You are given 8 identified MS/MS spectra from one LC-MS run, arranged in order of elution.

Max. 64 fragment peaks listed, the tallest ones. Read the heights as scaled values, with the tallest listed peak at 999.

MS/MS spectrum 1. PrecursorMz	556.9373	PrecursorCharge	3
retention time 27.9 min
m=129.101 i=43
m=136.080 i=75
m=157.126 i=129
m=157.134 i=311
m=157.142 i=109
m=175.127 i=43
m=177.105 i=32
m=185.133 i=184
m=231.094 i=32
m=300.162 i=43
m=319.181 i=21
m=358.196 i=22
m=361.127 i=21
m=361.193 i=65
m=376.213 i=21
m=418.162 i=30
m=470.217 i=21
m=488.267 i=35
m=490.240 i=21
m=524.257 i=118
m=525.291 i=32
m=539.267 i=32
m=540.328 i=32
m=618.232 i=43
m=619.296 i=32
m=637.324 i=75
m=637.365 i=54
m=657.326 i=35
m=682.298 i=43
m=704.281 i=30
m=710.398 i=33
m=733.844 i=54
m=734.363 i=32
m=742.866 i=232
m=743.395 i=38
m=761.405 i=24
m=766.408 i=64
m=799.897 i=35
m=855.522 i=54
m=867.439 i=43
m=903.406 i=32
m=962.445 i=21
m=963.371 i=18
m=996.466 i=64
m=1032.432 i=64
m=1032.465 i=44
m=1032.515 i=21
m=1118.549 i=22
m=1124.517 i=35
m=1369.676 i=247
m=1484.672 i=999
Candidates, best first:
- AIDGGMKETELYWR (firm, 99%)
Explained peaks:
m=129.101 i=43 <unassigned>
m=136.080 i=75 <unassigned>
m=157.126 i=129 <unassigned>
m=157.134 i=311 <a2+>
m=157.142 i=109 <unassigned>
m=175.127 i=43 <unassigned>
m=177.105 i=32 <unassigned>
m=185.133 i=184 <unassigned>
m=231.094 i=32 <internal ET>
m=300.162 i=43 <unassigned>
m=319.181 i=21 <y4++>
m=358.196 i=22 <unassigned>
m=361.127 i=21 <unassigned>
m=361.193 i=65 <y2+>
m=376.213 i=21 <unassigned>
m=418.162 i=30 <unassigned>
m=470.217 i=21 <unassigned>
m=488.267 i=35 <unassigned>
m=490.240 i=21 <unassigned>
m=524.257 i=118 <y3+>
m=525.291 i=32 <unassigned>
m=539.267 i=32 <unassigned>
m=540.328 i=32 <unassigned>
m=618.232 i=43 <unassigned>
m=619.296 i=32 <y9-H2O++>
m=637.324 i=75 <unassigned>
m=637.365 i=54 <unassigned>
m=657.326 i=35 <unassigned>
m=682.298 i=43 <unassigned>
m=704.281 i=30 <unassigned>
m=710.398 i=33 <unassigned>
m=733.844 i=54 <y12-H2O++>
m=734.363 i=32 <unassigned>
m=742.866 i=232 <unassigned>
m=743.395 i=38 <unassigned>
m=761.405 i=24 <unassigned>
m=766.408 i=64 <unassigned>
m=799.897 i=35 <unassigned>
m=855.522 i=54 <unassigned>
m=867.439 i=43 <y6+>
m=903.406 i=32 <b9+>
m=962.445 i=21 <unassigned>
m=963.371 i=18 <unassigned>
m=996.466 i=64 <y7+>
m=1032.432 i=64 <unassigned>
m=1032.465 i=44 <b10+>
m=1032.515 i=21 <unassigned>
m=1118.549 i=22 <unassigned>
m=1124.517 i=35 <unassigned>
m=1369.676 i=247 <y11+>
m=1484.672 i=999 <y12+>

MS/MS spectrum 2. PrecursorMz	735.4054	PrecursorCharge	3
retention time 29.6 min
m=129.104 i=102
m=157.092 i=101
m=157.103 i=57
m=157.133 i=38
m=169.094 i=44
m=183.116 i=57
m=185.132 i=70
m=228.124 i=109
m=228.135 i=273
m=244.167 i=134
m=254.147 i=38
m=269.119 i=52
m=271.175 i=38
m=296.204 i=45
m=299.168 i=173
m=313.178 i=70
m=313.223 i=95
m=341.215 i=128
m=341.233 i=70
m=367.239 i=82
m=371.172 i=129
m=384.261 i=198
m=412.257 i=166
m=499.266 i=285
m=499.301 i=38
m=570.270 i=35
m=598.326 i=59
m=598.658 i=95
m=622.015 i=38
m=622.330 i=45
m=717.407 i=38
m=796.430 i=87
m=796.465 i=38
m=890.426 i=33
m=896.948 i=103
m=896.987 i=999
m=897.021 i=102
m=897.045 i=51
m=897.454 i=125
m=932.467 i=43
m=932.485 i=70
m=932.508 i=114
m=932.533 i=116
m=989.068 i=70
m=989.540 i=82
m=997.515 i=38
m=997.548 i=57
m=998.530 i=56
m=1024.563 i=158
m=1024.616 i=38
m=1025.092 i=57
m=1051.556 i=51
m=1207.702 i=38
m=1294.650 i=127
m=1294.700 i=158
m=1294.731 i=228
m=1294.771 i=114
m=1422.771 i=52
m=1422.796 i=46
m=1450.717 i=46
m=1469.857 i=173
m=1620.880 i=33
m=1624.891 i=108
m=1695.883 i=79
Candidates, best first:
- GVALAPAMAKPSLPNNELSVPK (good, 90%)
Explained peaks:
m=129.104 i=102 <a2+>
m=157.092 i=101 <unassigned>
m=157.103 i=57 <unassigned>
m=157.133 i=38 <unassigned>
m=169.094 i=44 <unassigned>
m=183.116 i=57 <unassigned>
m=185.132 i=70 <unassigned>
m=228.124 i=109 <unassigned>
m=228.135 i=273 <b3+>
m=244.167 i=134 <y2+>
m=254.147 i=38 <unassigned>
m=269.119 i=52 <unassigned>
m=271.175 i=38 <unassigned>
m=296.204 i=45 <unassigned>
m=299.168 i=173 <unassigned>
m=313.178 i=70 <unassigned>
m=313.223 i=95 <a4+>
m=341.215 i=128 <b4+>
m=341.233 i=70 <unassigned>
m=367.239 i=82 <unassigned>
m=371.172 i=129 <unassigned>
m=384.261 i=198 <a5+>
m=412.257 i=166 <b5+>
m=499.266 i=285 <y9++>
m=499.301 i=38 <unassigned>
m=570.270 i=35 <unassigned>
m=598.326 i=59 <unassigned>
m=598.658 i=95 <unassigned>
m=622.015 i=38 <unassigned>
m=622.330 i=45 <unassigned>
m=717.407 i=38 <unassigned>
m=796.430 i=87 <unassigned>
m=796.465 i=38 <unassigned>
m=890.426 i=33 <unassigned>
m=896.948 i=103 <unassigned>
m=896.987 i=999 <y17++>
m=897.021 i=102 <unassigned>
m=897.045 i=51 <unassigned>
m=897.454 i=125 <unassigned>
m=932.467 i=43 <unassigned>
m=932.485 i=70 <unassigned>
m=932.508 i=114 <y18++>
m=932.533 i=116 <unassigned>
m=989.068 i=70 <unassigned>
m=989.540 i=82 <unassigned>
m=997.515 i=38 <y9+>
m=997.548 i=57 <unassigned>
m=998.530 i=56 <unassigned>
m=1024.563 i=158 <y20++>
m=1024.616 i=38 <unassigned>
m=1025.092 i=57 <unassigned>
m=1051.556 i=51 <unassigned>
m=1207.702 i=38 <b13+>
m=1294.650 i=127 <unassigned>
m=1294.700 i=158 <y12+>
m=1294.731 i=228 <unassigned>
m=1294.771 i=114 <unassigned>
m=1422.771 i=52 <unassigned>
m=1422.796 i=46 <y13+>
m=1450.717 i=46 <unassigned>
m=1469.857 i=173 <unassigned>
m=1620.880 i=33 <unassigned>
m=1624.891 i=108 <y15+>
m=1695.883 i=79 <y16+>

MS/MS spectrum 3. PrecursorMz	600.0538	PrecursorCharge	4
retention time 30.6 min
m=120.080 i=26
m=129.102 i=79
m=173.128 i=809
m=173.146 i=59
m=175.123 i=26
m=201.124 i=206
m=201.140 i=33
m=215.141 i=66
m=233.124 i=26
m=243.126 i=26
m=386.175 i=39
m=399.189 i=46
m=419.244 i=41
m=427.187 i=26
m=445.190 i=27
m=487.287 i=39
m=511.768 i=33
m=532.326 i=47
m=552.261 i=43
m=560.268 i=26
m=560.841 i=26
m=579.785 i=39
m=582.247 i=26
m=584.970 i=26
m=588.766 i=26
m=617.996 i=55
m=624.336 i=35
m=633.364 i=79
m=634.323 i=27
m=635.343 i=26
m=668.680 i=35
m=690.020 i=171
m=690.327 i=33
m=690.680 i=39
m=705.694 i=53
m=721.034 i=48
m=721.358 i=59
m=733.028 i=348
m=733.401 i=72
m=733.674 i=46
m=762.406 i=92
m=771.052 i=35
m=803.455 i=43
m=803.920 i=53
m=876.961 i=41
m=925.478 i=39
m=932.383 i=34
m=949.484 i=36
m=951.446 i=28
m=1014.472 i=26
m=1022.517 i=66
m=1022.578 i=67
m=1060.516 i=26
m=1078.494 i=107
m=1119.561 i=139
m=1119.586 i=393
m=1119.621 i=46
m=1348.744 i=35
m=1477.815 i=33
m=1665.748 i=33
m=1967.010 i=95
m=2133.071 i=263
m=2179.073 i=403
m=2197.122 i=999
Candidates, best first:
- SLETDVM[+15.9949]KETKPPYETLLMR (firm, 99%)
Explained peaks:
m=120.080 i=26 <unassigned>
m=129.102 i=79 <unassigned>
m=173.128 i=809 <a2+>
m=173.146 i=59 <unassigned>
m=175.123 i=26 <unassigned>
m=201.124 i=206 <b2+>
m=201.140 i=33 <unassigned>
m=215.141 i=66 <unassigned>
m=233.124 i=26 <unassigned>
m=243.126 i=26 <unassigned>
m=386.175 i=39 <unassigned>
m=399.189 i=46 <unassigned>
m=419.244 i=41 <y3+>
m=427.187 i=26 <unassigned>
m=445.190 i=27 <internal ETDV>
m=487.287 i=39 <internal KETK>
m=511.768 i=33 <y8++>
m=532.326 i=47 <y4+>
m=552.261 i=43 <unassigned>
m=560.268 i=26 <unassigned>
m=560.841 i=26 <unassigned>
m=579.785 i=39 <unassigned>
m=582.247 i=26 <unassigned>
m=584.970 i=26 <y14+++>
m=588.766 i=26 <unassigned>
m=617.996 i=55 <y15+++>
m=624.336 i=35 <y10++>
m=633.364 i=79 <y5+>
m=634.323 i=27 <unassigned>
m=635.343 i=26 <unassigned>
m=668.680 i=35 <unassigned>
m=690.020 i=171 <y17+++>
m=690.327 i=33 <unassigned>
m=690.680 i=39 <unassigned>
m=705.694 i=53 <unassigned>
m=721.034 i=48 <unassigned>
m=721.358 i=59 <unassigned>
m=733.028 i=348 <y18+++>
m=733.401 i=72 <unassigned>
m=733.674 i=46 <unassigned>
m=762.406 i=92 <y6+>
m=771.052 i=35 <unassigned>
m=803.455 i=43 <unassigned>
m=803.920 i=53 <unassigned>
m=876.961 i=41 <y14++>
m=925.478 i=39 <y7+>
m=932.383 i=34 <unassigned>
m=949.484 i=36 <unassigned>
m=951.446 i=28 <unassigned>
m=1014.472 i=26 <unassigned>
m=1022.517 i=66 <y8+>
m=1022.578 i=67 <unassigned>
m=1060.516 i=26 <unassigned>
m=1078.494 i=107 <unassigned>
m=1119.561 i=139 <unassigned>
m=1119.586 i=393 <y9+>
m=1119.621 i=46 <unassigned>
m=1348.744 i=35 <y11+>
m=1477.815 i=33 <unassigned>
m=1665.748 i=33 <unassigned>
m=1967.010 i=95 <y16+>
m=2133.071 i=263 <unassigned>
m=2179.073 i=403 <y18-H2O+>
m=2197.122 i=999 <y18+>

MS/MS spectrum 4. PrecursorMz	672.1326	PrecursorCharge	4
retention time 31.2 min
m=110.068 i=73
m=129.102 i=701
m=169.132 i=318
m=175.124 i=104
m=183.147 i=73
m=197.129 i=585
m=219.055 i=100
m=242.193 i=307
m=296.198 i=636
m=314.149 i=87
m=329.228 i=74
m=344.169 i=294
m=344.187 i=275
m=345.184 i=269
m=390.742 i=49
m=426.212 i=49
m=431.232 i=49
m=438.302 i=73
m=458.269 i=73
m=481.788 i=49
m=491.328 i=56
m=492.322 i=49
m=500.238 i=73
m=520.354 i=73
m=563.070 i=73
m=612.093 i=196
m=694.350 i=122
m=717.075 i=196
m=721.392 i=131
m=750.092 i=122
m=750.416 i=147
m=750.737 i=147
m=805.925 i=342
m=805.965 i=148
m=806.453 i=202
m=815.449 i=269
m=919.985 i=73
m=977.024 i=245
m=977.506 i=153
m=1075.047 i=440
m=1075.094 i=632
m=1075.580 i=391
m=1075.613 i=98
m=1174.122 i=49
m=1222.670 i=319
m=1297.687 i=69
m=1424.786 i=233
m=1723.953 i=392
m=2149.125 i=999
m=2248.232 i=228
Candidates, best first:
- LKPVVPVNDISVQHVLARPLGYDR (good, 90%)
Explained peaks:
m=110.068 i=73 <unassigned>
m=129.102 i=701 <unassigned>
m=169.132 i=318 <unassigned>
m=175.124 i=104 <unassigned>
m=183.147 i=73 <unassigned>
m=197.129 i=585 <unassigned>
m=219.055 i=100 <unassigned>
m=242.193 i=307 <unassigned>
m=296.198 i=636 <internal PVV>
m=314.149 i=87 <unassigned>
m=329.228 i=74 <unassigned>
m=344.169 i=294 <unassigned>
m=344.187 i=275 <unassigned>
m=345.184 i=269 <unassigned>
m=390.742 i=49 <unassigned>
m=426.212 i=49 <unassigned>
m=431.232 i=49 <unassigned>
m=438.302 i=73 <b4+>
m=458.269 i=73 <unassigned>
m=481.788 i=49 <b9++>
m=491.328 i=56 <unassigned>
m=492.322 i=49 <unassigned>
m=500.238 i=73 <unassigned>
m=520.354 i=73 <b5-NH3+>
m=563.070 i=73 <unassigned>
m=612.093 i=196 <unassigned>
m=694.350 i=122 <unassigned>
m=717.075 i=196 <unassigned>
m=721.392 i=131 <unassigned>
m=750.092 i=122 <y20+++>
m=750.416 i=147 <unassigned>
m=750.737 i=147 <unassigned>
m=805.925 i=342 <unassigned>
m=805.965 i=148 <unassigned>
m=806.453 i=202 <unassigned>
m=815.449 i=269 <y22+++>
m=919.985 i=73 <y16++>
m=977.024 i=245 <y17++>
m=977.506 i=153 <unassigned>
m=1075.047 i=440 <unassigned>
m=1075.094 i=632 <y19++>
m=1075.580 i=391 <unassigned>
m=1075.613 i=98 <unassigned>
m=1174.122 i=49 <unassigned>
m=1222.670 i=319 <y22++>
m=1297.687 i=69 <unassigned>
m=1424.786 i=233 <y12+>
m=1723.953 i=392 <y15+>
m=2149.125 i=999 <y19+>
m=2248.232 i=228 <y20+>

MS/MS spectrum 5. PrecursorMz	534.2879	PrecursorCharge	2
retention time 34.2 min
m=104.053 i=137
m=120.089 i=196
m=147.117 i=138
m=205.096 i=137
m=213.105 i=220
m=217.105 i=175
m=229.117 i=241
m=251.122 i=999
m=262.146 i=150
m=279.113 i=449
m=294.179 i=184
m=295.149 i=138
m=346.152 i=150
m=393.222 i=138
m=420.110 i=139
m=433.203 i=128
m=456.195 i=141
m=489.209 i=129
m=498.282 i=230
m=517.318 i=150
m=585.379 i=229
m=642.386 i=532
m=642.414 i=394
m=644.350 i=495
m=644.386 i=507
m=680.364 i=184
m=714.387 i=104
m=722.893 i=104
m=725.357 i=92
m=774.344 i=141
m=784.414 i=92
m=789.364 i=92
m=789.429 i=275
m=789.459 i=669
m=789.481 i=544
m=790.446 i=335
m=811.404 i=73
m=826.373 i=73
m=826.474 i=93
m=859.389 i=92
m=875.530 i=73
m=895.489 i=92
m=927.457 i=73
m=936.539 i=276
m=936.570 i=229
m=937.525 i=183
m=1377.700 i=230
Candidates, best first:
- MFFGPIISR (firm, 99%)
Explained peaks:
m=104.053 i=137 <M immonium>
m=120.089 i=196 <unassigned>
m=147.117 i=138 <unassigned>
m=205.096 i=137 <unassigned>
m=213.105 i=220 <unassigned>
m=217.105 i=175 <unassigned>
m=229.117 i=241 <unassigned>
m=251.122 i=999 <a2+>
m=262.146 i=150 <y2+>
m=279.113 i=449 <b2+>
m=294.179 i=184 <unassigned>
m=295.149 i=138 <unassigned>
m=346.152 i=150 <unassigned>
m=393.222 i=138 <unassigned>
m=420.110 i=139 <unassigned>
m=433.203 i=128 <unassigned>
m=456.195 i=141 <unassigned>
m=489.209 i=129 <unassigned>
m=498.282 i=230 <unassigned>
m=517.318 i=150 <unassigned>
m=585.379 i=229 <y5+>
m=642.386 i=532 <y6+>
m=642.414 i=394 <unassigned>
m=644.350 i=495 <unassigned>
m=644.386 i=507 <unassigned>
m=680.364 i=184 <unassigned>
m=714.387 i=104 <unassigned>
m=722.893 i=104 <unassigned>
m=725.357 i=92 <unassigned>
m=774.344 i=141 <unassigned>
m=784.414 i=92 <unassigned>
m=789.364 i=92 <unassigned>
m=789.429 i=275 <unassigned>
m=789.459 i=669 <y7+>
m=789.481 i=544 <unassigned>
m=790.446 i=335 <unassigned>
m=811.404 i=73 <unassigned>
m=826.373 i=73 <unassigned>
m=826.474 i=93 <unassigned>
m=859.389 i=92 <unassigned>
m=875.530 i=73 <unassigned>
m=895.489 i=92 <unassigned>
m=927.457 i=73 <unassigned>
m=936.539 i=276 <y8+>
m=936.570 i=229 <unassigned>
m=937.525 i=183 <unassigned>
m=1377.700 i=230 <unassigned>

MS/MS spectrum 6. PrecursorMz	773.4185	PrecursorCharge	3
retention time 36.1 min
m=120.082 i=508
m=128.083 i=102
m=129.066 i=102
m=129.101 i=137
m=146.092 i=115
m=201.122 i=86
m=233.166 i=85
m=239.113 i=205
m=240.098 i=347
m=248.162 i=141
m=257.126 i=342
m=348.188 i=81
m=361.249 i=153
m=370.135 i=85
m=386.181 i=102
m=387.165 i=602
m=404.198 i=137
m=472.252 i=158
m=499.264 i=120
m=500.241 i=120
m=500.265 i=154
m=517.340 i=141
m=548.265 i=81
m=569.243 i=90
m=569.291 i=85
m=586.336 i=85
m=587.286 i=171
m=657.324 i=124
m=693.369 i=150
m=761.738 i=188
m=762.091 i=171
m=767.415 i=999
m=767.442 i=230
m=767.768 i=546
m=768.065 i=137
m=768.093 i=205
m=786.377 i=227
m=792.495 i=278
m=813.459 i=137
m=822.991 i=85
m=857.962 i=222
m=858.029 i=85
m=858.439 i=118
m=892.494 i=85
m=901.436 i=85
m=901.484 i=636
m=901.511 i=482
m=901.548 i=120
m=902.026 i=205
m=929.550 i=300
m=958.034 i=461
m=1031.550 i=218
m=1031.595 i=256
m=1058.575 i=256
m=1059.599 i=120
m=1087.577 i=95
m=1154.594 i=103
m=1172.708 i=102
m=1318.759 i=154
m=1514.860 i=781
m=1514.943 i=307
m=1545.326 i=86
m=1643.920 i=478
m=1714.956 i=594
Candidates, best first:
- QQFLSAEPVFIEHFKGVLTK (firm, 99%)
Explained peaks:
m=120.082 i=508 <F immonium>
m=128.083 i=102 <unassigned>
m=129.066 i=102 <unassigned>
m=129.101 i=137 <y1-H2O+>
m=146.092 i=115 <unassigned>
m=201.122 i=86 <unassigned>
m=233.166 i=85 <unassigned>
m=239.113 i=205 <b2-H2O+>
m=240.098 i=347 <b2-NH3+>
m=248.162 i=141 <y2+>
m=257.126 i=342 <b2+>
m=348.188 i=81 <unassigned>
m=361.249 i=153 <y3+>
m=370.135 i=85 <unassigned>
m=386.181 i=102 <b3-H2O+>
m=387.165 i=602 <b3-NH3+>
m=404.198 i=137 <b3+>
m=472.252 i=158 <unassigned>
m=499.264 i=120 <b4-H2O+>
m=500.241 i=120 <b4-NH3+>
m=500.265 i=154 <unassigned>
m=517.340 i=141 <y5+>
m=548.265 i=81 <unassigned>
m=569.243 i=90 <unassigned>
m=569.291 i=85 <unassigned>
m=586.336 i=85 <y10++>
m=587.286 i=171 <b5-NH3+>
m=657.324 i=124 <b6-H2O+>
m=693.369 i=150 <unassigned>
m=761.738 i=188 <unassigned>
m=762.091 i=171 <unassigned>
m=767.415 i=999 <p-H2O+++>
m=767.442 i=230 <unassigned>
m=767.768 i=546 <unassigned>
m=768.065 i=137 <unassigned>
m=768.093 i=205 <unassigned>
m=786.377 i=227 <b7-H2O+>
m=792.495 i=278 <y7+>
m=813.459 i=137 <y14-H2O++>
m=822.991 i=85 <unassigned>
m=857.962 i=222 <unassigned>
m=858.029 i=85 <unassigned>
m=858.439 i=118 <unassigned>
m=892.494 i=85 <y16-H2O++>
m=901.436 i=85 <b8+>
m=901.484 i=636 <b15++>
m=901.511 i=482 <unassigned>
m=901.548 i=120 <unassigned>
m=902.026 i=205 <unassigned>
m=929.550 i=300 <y8+>
m=958.034 i=461 <y17++>
m=1031.550 i=218 <unassigned>
m=1031.595 i=256 <unassigned>
m=1058.575 i=256 <unassigned>
m=1059.599 i=120 <unassigned>
m=1087.577 i=95 <unassigned>
m=1154.594 i=103 <unassigned>
m=1172.708 i=102 <unassigned>
m=1318.759 i=154 <y11+>
m=1514.860 i=781 <y13+>
m=1514.943 i=307 <unassigned>
m=1545.326 i=86 <unassigned>
m=1643.920 i=478 <y14+>
m=1714.956 i=594 <y15+>

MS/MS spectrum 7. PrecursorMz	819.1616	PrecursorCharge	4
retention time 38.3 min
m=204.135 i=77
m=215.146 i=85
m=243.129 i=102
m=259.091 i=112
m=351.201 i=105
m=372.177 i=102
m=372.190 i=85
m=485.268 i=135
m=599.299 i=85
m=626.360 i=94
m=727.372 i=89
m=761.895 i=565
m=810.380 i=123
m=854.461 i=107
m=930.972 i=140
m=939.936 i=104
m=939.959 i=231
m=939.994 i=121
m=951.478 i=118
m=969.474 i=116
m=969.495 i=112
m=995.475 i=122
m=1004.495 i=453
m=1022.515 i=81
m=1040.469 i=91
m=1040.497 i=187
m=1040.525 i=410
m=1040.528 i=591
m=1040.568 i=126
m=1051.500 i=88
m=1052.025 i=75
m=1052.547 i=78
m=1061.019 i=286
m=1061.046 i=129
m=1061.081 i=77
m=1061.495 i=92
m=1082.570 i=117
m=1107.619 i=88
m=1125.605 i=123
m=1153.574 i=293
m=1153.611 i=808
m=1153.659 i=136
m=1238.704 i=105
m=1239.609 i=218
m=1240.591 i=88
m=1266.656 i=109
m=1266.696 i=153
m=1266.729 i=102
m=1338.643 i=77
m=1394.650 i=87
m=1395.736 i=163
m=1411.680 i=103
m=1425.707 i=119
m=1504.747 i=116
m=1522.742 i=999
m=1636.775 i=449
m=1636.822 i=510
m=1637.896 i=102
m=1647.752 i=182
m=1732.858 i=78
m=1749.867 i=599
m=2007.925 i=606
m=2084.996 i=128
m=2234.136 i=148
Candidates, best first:
- APLTKDEVDAILEELNPSVSTGEQRTEFGK (firm, 99%)
Explained peaks:
m=204.135 i=77 <y2+>
m=215.146 i=85 <unassigned>
m=243.129 i=102 <unassigned>
m=259.091 i=112 <internal EE>
m=351.201 i=105 <y3+>
m=372.177 i=102 <internal LEE>
m=372.190 i=85 <unassigned>
m=485.268 i=135 <unassigned>
m=599.299 i=85 <unassigned>
m=626.360 i=94 <b6+>
m=727.372 i=89 <unassigned>
m=761.895 i=565 <unassigned>
m=810.380 i=123 <y15-NH3++>
m=854.461 i=107 <b8+>
m=930.972 i=140 <y17-H2O++>
m=939.936 i=104 <unassigned>
m=939.959 i=231 <y17++>
m=939.994 i=121 <unassigned>
m=951.478 i=118 <b9-H2O+>
m=969.474 i=116 <unassigned>
m=969.495 i=112 <b9+>
m=995.475 i=122 <y18-H2O++>
m=1004.495 i=453 <y18++>
m=1022.515 i=81 <b10-H2O+>
m=1040.469 i=91 <unassigned>
m=1040.497 i=187 <unassigned>
m=1040.525 i=410 <b10+>
m=1040.528 i=591 <unassigned>
m=1040.568 i=126 <unassigned>
m=1051.500 i=88 <y9+>
m=1052.025 i=75 <y19-H2O++>
m=1052.547 i=78 <b20-H2O++>
m=1061.019 i=286 <y19++>
m=1061.046 i=129 <unassigned>
m=1061.081 i=77 <unassigned>
m=1061.495 i=92 <unassigned>
m=1082.570 i=117 <unassigned>
m=1107.619 i=88 <unassigned>
m=1125.605 i=123 <unassigned>
m=1153.574 i=293 <unassigned>
m=1153.611 i=808 <b11+>
m=1153.659 i=136 <unassigned>
m=1238.704 i=105 <a12+>
m=1239.609 i=218 <y11+>
m=1240.591 i=88 <unassigned>
m=1266.656 i=109 <unassigned>
m=1266.696 i=153 <b12+>
m=1266.729 i=102 <unassigned>
m=1338.643 i=77 <y12+>
m=1394.650 i=87 <unassigned>
m=1395.736 i=163 <b13+>
m=1411.680 i=103 <unassigned>
m=1425.707 i=119 <y13+>
m=1504.747 i=116 <y14-H2O+>
m=1522.742 i=999 <y14+>
m=1636.775 i=449 <y15+>
m=1636.822 i=510 <unassigned>
m=1637.896 i=102 <unassigned>
m=1647.752 i=182 <unassigned>
m=1732.858 i=78 <y16-NH3+>
m=1749.867 i=599 <y16+>
m=2007.925 i=606 <y18+>
m=2084.996 i=128 <unassigned>
m=2234.136 i=148 <y20+>

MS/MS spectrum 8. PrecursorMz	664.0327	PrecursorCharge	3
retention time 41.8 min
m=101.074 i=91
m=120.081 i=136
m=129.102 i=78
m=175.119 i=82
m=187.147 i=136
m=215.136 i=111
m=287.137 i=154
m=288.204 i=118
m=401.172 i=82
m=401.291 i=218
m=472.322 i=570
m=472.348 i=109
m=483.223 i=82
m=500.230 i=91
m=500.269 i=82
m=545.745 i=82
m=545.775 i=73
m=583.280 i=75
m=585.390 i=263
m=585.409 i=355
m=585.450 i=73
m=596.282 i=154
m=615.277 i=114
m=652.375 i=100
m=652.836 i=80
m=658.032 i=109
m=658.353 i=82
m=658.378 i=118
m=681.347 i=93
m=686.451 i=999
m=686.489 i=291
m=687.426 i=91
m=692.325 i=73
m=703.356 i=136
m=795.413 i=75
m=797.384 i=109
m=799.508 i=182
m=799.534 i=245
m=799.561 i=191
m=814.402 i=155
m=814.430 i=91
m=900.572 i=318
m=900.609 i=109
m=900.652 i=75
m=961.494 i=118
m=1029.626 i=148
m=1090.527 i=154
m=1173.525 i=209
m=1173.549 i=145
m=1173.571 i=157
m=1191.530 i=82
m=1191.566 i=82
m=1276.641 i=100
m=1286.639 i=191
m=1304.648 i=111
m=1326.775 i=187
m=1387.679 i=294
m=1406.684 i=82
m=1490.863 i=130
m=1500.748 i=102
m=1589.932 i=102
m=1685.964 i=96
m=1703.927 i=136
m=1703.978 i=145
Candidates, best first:
- TGQNVDKAFETLTLAILR (firm, 99%)
Explained peaks:
m=101.074 i=91 <unassigned>
m=120.081 i=136 <F immonium>
m=129.102 i=78 <unassigned>
m=175.119 i=82 <y1+>
m=187.147 i=136 <unassigned>
m=215.136 i=111 <unassigned>
m=287.137 i=154 <b3+>
m=288.204 i=118 <y2+>
m=401.172 i=82 <b4+>
m=401.291 i=218 <y3+>
m=472.322 i=570 <y4+>
m=472.348 i=109 <unassigned>
m=483.223 i=82 <b5-NH3+>
m=500.230 i=91 <unassigned>
m=500.269 i=82 <unassigned>
m=545.745 i=82 <unassigned>
m=545.775 i=73 <unassigned>
m=583.280 i=75 <unassigned>
m=585.390 i=263 <unassigned>
m=585.409 i=355 <y5+>
m=585.450 i=73 <unassigned>
m=596.282 i=154 <b11++>
m=615.277 i=114 <b6+>
m=652.375 i=100 <unassigned>
m=652.836 i=80 <b12++>
m=658.032 i=109 <p-H2O+++>
m=658.353 i=82 <p-NH3+++>
m=658.378 i=118 <unassigned>
m=681.347 i=93 <unassigned>
m=686.451 i=999 <y6+>
m=686.489 i=291 <unassigned>
m=687.426 i=91 <unassigned>
m=692.325 i=73 <unassigned>
m=703.356 i=136 <b13++>
m=795.413 i=75 <b15++>
m=797.384 i=109 <b8-NH3+>
m=799.508 i=182 <unassigned>
m=799.534 i=245 <y7+>
m=799.561 i=191 <unassigned>
m=814.402 i=155 <b8+>
m=814.430 i=91 <unassigned>
m=900.572 i=318 <y8+>
m=900.609 i=109 <unassigned>
m=900.652 i=75 <unassigned>
m=961.494 i=118 <unassigned>
m=1029.626 i=148 <y9+>
m=1090.527 i=154 <b10+>
m=1173.525 i=209 <unassigned>
m=1173.549 i=145 <b11-H2O+>
m=1173.571 i=157 <unassigned>
m=1191.530 i=82 <unassigned>
m=1191.566 i=82 <b11+>
m=1276.641 i=100 <unassigned>
m=1286.639 i=191 <b12-H2O+>
m=1304.648 i=111 <b12+>
m=1326.775 i=187 <unassigned>
m=1387.679 i=294 <b13-H2O+>
m=1406.684 i=82 <unassigned>
m=1490.863 i=130 <y13+>
m=1500.748 i=102 <b14-H2O+>
m=1589.932 i=102 <y14+>
m=1685.964 i=96 <y15-H2O+>
m=1703.927 i=136 <unassigned>
m=1703.978 i=145 <y15+>

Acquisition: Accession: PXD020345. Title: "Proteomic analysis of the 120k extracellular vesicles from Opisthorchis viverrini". Sample: Opisthorchis viverrini. Vesicles from adult fluke culture medium purified by ultracentrifugation and an iodixanol gradient; trypsin shaving, sonication cargo release, Triton/SDS membrane solubilisation; in-gel digestion (5 slices); Eksigent nanoLC C18, TripleTOF 6600, positive mode, information-dependent acquisition. Conditions of this sample: material: 120k extracellular vesicles from adult worm excretory/secretory products; medium: RPMI 1640 with 1% glucose; extract: surface peptides (trypsin shaving). Proteins were proteolysed with trypsin. For these measurements the instrument was TripleTOF 6600.